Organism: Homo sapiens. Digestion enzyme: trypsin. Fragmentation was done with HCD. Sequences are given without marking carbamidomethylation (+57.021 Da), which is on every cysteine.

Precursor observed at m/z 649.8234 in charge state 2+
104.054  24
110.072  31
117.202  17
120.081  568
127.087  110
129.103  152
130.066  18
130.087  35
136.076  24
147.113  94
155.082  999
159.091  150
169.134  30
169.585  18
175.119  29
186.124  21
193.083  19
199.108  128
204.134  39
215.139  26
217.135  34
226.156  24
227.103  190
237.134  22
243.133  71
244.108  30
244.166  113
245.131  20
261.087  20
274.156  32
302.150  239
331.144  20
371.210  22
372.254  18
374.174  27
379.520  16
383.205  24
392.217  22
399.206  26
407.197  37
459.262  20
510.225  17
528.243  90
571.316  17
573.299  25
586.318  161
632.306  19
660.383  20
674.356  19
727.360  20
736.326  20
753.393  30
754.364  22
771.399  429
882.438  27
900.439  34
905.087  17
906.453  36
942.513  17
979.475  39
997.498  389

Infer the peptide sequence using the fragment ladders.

For precursor m/z 649.8234 and charge 2+: neutral mass 1297.632 Da.

y ions in order from the C-terminus, measured from water plus a proton (19.018):
y1 147.113: +128.095 = K
y2 244.166: +97.053 = P
y4 459.262: +215.096 = a mass that would fit N + T, or Q + S
y5 573.299: +114.037 = N
y6 674.356: +101.057 = T
y7 771.399: +97.043 = P
y8 900.439: +129.040 = E
y9 997.498: +97.059 = P
From the final y ion to the full peptide (MH+): 301.14 = a stretch of undetermined residues

b ions in order from the N-terminus, measured from a proton (1.007):
b2 155.082: +154.075 = a mass that would fit G + P
b3 302.150: +147.068 = F
b4 399.206: +97.056 = P
b5 528.243: +129.037 = E

So far the sequence reads <gap 154.075>FPEPTN<gap 215.096>PK, with masses in place of the unread parts.

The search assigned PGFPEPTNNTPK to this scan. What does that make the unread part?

- PG: calculated 154.074, observed 154.075
- NT: calculated 215.091, observed 215.096
Whole peptide: calculated 1297.630 Da, measured 1297.632.

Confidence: secure, 99%
Annotated peaks: 120.081: imm F, 127.087: a_2, 129.103: y_1-H2O, 130.087: y_1-NH3, 147.113: y_1, 155.082: b_2, 199.108: internal-PT, 217.135: internal-FP-CO, 226.156: y_2-H2O, 227.103: internal-PE, 244.166: y_2, 245.131: internal-FP, 274.156: a_3, 302.150: b_3, 371.210: a_4, 374.174: internal-FPE, 399.206: b_4, 459.262: y_4, 528.243: b_5, 573.299: y_5, 674.356: y_6, 753.393: y_7-H2O, 754.364: y_7-NH3, 771.399: y_7, 882.438: y_8-H2O, 900.439: y_8, 979.475: y_9-H2O, 997.498: y_9